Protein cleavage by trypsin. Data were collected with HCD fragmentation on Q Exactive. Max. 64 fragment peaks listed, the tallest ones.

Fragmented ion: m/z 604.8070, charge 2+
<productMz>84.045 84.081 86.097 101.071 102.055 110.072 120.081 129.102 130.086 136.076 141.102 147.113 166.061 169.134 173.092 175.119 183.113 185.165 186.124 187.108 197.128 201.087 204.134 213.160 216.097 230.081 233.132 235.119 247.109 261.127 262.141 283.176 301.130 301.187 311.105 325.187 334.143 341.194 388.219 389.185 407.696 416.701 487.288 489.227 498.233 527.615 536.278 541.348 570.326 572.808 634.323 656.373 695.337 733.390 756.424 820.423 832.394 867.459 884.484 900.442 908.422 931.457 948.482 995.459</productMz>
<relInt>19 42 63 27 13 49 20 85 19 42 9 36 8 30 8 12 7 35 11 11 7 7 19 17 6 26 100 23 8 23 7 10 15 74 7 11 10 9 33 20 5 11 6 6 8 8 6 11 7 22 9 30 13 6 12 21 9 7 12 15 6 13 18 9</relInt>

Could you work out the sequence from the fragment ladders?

The neutral mass is 1207.599 Da for the 2+ precursor at m/z 604.8070.

The y-ion series, read from the C-terminus, with a start of 19.018 (water plus a proton):
y1 147.113: +128.095 = K
y2 204.134: +57.021 = G
y3 301.187: +97.053 = P
y4 388.219: +87.032 = S
y5 487.288: +99.069 = V
y6 634.323: +147.035 = M(+15.99)
y7 733.390: +99.067 = V
y8 820.423: +87.033 = S
y9 948.482: +128.059 = Q
Step from the final y ion to the whole peptide (MH+): 260.12 = maybe L/I + M(+15.99), or P + Y; order not shown

b series, N-terminal end first, starting from the mass of a proton (1.007):
b2 261.127: +260.120 = maybe L/I + M(+15.99), or P + Y; order not shown
b3 389.185: +128.058 = Q
b(n) 908.422: +519.237 = an unassigned stretch
Beyond the last b ion, up to the whole peptide (MH+, less water): 282.17 = an unassigned stretch

These singly charged ions give only part of the sequence: [gap 260.120]QSVM[Oxidation]VSPGK.

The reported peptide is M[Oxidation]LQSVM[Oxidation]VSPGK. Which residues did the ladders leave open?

260.120 = M[Oxidation]L (calculated 260.119)
Total: 1207.594 Da calculated, 1207.599 Da from the precursor.

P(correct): 99%
Fragment ions: 84.05: Q-NH3 immonium, 84.08: K-NH3 immonium, 86.10: L/I immonium, 101.07: Q immonium, 129.10: y1-H2O, 130.09: y1-NH3, 147.11: y1, 186.12: y2-H2O, 187.11: y2-NH3, 197.13: b2-CH4SO, 204.13: y2, 233.13: a2, 261.13: b2, 283.18: y3-H2O, 301.19: y3, 325.19: b3-CH4SO, 334.14: int. SVM[Oxidation], 388.22: y4, 389.19: b3, 487.29: y5, 570.33: y6-CH4SO, 572.81: precursor-CH4SO++, 634.32: y6, 733.39: y7, 756.42: y8-CH4SO, 820.42: y8, 884.48: y9-CH4SO, 908.42: b8, 931.46: y9-NH3, 948.48: y9